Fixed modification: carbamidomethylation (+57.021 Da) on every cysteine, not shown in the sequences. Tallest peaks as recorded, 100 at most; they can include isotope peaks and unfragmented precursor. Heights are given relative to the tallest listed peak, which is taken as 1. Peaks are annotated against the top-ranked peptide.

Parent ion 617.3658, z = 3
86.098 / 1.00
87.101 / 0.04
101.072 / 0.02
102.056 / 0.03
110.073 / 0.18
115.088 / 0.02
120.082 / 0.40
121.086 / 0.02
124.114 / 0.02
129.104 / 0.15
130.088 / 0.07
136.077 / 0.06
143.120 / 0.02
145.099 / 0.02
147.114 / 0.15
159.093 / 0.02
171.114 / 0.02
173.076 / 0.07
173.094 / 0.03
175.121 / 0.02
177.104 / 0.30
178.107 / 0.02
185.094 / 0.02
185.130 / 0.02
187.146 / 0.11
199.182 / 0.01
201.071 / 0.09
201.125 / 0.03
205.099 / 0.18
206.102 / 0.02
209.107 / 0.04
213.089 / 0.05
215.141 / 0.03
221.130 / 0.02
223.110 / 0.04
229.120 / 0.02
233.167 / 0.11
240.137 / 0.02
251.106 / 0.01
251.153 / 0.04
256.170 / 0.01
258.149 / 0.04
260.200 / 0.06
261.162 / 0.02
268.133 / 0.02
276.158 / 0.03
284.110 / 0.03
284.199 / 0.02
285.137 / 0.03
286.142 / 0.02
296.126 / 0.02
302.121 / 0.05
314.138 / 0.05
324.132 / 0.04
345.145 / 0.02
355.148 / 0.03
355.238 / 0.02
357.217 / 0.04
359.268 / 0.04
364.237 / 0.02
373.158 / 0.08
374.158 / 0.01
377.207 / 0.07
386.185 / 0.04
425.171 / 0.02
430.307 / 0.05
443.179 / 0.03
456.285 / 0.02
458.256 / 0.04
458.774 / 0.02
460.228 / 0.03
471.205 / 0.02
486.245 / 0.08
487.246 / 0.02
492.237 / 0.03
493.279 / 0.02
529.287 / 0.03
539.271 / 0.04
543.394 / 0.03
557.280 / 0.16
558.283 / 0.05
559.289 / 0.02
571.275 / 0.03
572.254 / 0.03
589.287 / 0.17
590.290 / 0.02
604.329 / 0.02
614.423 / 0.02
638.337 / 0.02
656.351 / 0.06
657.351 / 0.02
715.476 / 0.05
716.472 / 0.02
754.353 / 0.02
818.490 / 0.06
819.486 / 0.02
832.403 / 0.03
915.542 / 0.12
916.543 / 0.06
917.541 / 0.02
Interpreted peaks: nothing assigned
Suggested sequence: no peptide assigned

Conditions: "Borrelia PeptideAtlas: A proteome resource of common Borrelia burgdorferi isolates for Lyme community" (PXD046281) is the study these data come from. The sample material stems from Borreliella burgdorferi. Recorded for this sample: strain: B31; time: stationary phase; method: Q Exactive.